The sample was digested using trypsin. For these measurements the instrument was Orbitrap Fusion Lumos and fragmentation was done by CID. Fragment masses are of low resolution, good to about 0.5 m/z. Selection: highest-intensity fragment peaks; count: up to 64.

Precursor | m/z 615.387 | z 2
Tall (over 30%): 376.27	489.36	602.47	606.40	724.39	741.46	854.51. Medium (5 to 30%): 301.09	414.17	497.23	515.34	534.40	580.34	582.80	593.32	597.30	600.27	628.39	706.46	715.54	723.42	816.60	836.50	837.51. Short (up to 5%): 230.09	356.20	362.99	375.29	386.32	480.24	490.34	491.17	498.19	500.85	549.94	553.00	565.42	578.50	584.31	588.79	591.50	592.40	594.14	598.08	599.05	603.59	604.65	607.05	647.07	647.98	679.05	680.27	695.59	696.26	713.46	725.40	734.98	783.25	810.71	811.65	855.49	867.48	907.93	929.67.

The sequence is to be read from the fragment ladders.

The neutral mass is 1228.759 Da for the 2+ precursor at m/z 615.387.

y ladder, read from the C-terminal end, beginning with water plus a proton (19.018):
y1 376.27: +357.25 = K(+229.16)
y2 489.36: +113.09 = L/I
y3 602.47: +113.11 = L/I
y4 715.54: +113.07 = L/I
y5 816.60: +101.06 = T
y6 929.67: +113.07 = L/I
Going from the last y ion to the whole peptide (MH+): 300.10 = possibly H + Y, or N + W (order not shown)

b series | from N-terminus | start H+ (1.007):
b2 230.09: +229.08 = possibly D + N, or Q + T (order not shown)
b3 301.09: +71.00 = A
b4 414.17: +113.08 = L/I
b5 515.34: +101.17 = T
b6 628.39: +113.05 = L/I
b7 741.46: +113.07 = L/I
b8 854.51: +113.05 = L/I
Taking water and the last b ion from MH+ leaves 357.25 = K(+229.16)

Combined: {229.08}ALTLLLK[+229.1629]. These steps give only the mass of each gap. Any L could be I.

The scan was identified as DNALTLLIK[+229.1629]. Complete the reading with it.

Gap 229.08 -> DN (229.070)
Total: 1228.759 Da calculated, 1228.759 Da from the precursor.

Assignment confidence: 99%
Interpreted peaks:
y1 376.27
y2 489.36
y3 602.47
y4 715.54
y5 816.60
y6 929.67
y7(2+) 500.85
b2 230.09
b3 301.09
b4 414.17
b5 515.34
b6 628.39
b7 741.46
b8 854.51
b5-18 497.23
b7-18 723.42
b7-17 724.39
b8-18 836.50
b8-17 837.51
a7 713.46
parent-18(2+) 606.40
y2 M+1 490.34
y3 M+1 603.59
b7-17 M+1 725.40
b8 M+1 855.49